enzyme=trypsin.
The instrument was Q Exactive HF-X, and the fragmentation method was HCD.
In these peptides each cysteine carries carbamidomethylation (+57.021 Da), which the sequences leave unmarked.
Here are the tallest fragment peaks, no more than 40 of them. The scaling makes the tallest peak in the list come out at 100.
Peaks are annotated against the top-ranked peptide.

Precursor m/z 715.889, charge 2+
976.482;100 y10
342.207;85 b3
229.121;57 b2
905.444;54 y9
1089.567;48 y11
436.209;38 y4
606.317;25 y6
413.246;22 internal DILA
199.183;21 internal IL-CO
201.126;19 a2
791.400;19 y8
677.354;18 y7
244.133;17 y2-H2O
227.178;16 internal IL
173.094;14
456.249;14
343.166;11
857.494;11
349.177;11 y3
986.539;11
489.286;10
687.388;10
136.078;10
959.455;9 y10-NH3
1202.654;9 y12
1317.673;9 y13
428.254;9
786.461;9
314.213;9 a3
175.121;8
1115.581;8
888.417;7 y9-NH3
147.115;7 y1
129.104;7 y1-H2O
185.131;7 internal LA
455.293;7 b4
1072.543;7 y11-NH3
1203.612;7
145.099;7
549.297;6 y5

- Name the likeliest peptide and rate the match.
  1. IDILANNAGISSDK (near certain, 99%)